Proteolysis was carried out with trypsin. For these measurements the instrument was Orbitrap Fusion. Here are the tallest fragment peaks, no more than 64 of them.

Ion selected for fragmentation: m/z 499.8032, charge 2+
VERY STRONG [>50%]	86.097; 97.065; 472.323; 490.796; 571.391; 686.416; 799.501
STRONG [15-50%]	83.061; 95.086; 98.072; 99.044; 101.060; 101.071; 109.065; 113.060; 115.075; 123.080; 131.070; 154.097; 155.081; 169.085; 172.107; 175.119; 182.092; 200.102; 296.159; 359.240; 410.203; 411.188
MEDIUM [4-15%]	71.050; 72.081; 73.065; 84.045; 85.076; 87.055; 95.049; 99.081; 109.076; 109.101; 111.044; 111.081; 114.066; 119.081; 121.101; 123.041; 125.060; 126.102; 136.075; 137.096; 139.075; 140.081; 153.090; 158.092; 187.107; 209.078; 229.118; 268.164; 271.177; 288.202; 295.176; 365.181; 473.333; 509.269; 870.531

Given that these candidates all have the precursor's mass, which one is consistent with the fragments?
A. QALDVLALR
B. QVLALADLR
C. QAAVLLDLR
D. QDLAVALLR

Choice A (QALDVLALR). Matched b and y ions per candidate: 9 for A, 3 for B, 5 for C and 5 for D.

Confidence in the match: very high, 99%
Annotation: immonium L/I = 86.097, y4 = 472.323, p-H2O 2+ = 490.796, y6 = 686.416, y5 = 571.391, y7 = 799.501, b2-H2O = 182.092, y3 = 359.240, b4-NH3 = 411.188, y1 = 175.119, a1 = 101.071, a2 = 172.107, b4-H2O = 410.203, b2 = 200.102, b3-NH3 = 296.159, immonium V = 72.081, immonium Q-NH3 = 84.045, y8 = 870.531, internal LD = 229.118, b5-H2O = 509.269, y2 = 288.202, y2-NH3 = 271.177, y1-NH3 = 158.092, b3-H2O = 295.176